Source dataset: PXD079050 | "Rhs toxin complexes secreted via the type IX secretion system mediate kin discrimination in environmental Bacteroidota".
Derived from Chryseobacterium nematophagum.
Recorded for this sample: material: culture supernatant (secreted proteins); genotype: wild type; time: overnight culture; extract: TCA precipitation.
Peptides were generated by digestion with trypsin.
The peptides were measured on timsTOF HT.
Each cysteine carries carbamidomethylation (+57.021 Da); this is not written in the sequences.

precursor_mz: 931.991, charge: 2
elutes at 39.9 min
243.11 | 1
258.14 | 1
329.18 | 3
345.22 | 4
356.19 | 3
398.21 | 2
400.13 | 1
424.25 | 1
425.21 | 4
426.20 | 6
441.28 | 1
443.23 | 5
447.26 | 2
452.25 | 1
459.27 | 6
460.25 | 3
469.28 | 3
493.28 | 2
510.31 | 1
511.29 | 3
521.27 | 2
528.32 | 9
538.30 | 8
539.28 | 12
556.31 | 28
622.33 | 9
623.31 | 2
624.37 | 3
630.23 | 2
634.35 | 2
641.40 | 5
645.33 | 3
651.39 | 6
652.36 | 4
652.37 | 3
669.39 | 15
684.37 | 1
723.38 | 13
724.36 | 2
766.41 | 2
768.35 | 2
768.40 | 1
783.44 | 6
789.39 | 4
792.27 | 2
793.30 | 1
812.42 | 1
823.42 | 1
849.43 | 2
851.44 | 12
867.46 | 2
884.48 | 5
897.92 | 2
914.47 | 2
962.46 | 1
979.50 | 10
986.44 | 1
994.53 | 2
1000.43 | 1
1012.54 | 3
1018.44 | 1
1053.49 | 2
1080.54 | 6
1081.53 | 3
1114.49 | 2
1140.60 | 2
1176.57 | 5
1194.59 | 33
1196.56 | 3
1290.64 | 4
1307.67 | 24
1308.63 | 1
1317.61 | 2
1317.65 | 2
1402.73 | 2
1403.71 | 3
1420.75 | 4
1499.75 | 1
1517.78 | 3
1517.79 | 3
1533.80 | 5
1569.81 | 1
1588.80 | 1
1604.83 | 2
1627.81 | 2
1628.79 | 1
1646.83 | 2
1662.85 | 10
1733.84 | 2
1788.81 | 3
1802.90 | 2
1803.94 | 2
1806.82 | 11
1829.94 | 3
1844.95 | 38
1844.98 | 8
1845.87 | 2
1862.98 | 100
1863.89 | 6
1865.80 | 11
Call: SLGANIINTQQTYNGLR [firm, 99%]
Formula: C79H131N25O27; Calculated monoisotopic mass: 1861.9646 Da; Intensity explained: 67%; Bond coverage: 13 of 16; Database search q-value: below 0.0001; Precursor neutral mass: 1861.967 Da; Order taken from the database: S1-L2, G15-R17
Explained peaks: int GAN at 243.11, b3 at 258.14, b4 at 329.18, y3 at 345.22, int LGAN at 356.19, b5-H2O at 425.21, b5-NH3 at 426.20, b5 at 443.23, y4 at 459.27, a6 at 528.32, b6-H2O at 538.30, b6-NH3 at 539.28, b6 at 556.31, y5 at 622.33, a7 at 641.40, y11-H2O 2+ at 645.33, b7-H2O at 651.39, b7-NH3 at 652.37, b7 at 669.39, y6 at 723.38, b8-NH3 at 766.41, b8 at 783.44, y15-NH3 2+ at 823.42, y7 at 851.44, b9-NH3 at 867.46, b9 at 884.48, y8-NH3 at 962.46, y8 at 979.50, b10-H2O at 994.53, b10 at 1012.54, y9 at 1080.54, b11 at 1140.60, y10-H2O at 1176.57, y10 at 1194.59, y11-NH3 at 1290.64, y11 at 1307.67, y12 at 1420.75, y13-NH3 at 1517.78, y14-NH3 at 1588.80, y15 at 1662.85, prec at 1862.98